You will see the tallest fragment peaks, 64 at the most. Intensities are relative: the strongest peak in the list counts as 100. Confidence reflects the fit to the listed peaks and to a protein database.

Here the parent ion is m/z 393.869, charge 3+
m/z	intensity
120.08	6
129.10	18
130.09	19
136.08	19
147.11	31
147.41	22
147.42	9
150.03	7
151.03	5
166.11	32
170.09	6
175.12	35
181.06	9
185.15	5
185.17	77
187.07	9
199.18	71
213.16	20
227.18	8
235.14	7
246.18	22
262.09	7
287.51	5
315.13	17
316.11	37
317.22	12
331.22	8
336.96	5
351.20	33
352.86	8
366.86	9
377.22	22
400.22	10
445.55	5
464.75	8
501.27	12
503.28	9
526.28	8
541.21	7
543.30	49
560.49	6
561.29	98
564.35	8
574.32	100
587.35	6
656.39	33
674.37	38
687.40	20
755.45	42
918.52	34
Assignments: 136.08 -> imm(Y); 166.11 -> y(2)++; 175.12 -> y(1); 262.09 -> b(2); 331.22 -> y(2); 526.28 -> y(4)-NH3; 543.30 -> y(4); 656.39 -> y(5); 755.45 -> y(6); 918.52 -> y(7)
Sequence: NM(+15.99)YVIPDRR [0.99]
Modified residues: oxidation on M2; Molecular formula: C50H82N16O15S; Calculated mass: 1178.5866 Da; Intensity explained: 25%; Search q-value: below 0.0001; Protein match: Condensin complex subunit 1 (LOC113499036, A0A7E5W3F9); Protein positions: 560-568; Neutral mass: 1178.585 Da

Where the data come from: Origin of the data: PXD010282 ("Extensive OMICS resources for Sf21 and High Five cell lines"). Species in the dataset: Spodoptera frugiperda and Trichoplusia ni. The sample: strain: High Five; material: cells; extract: tryptic peptides, high pH reversed-phase prefractionated; method: MaxQuant Andromeda peak list, HCD FTMS. Protease used: trypsin. Peaks come from MaxQuant's processed lists, in which most multiply charged fragments are given as 1+.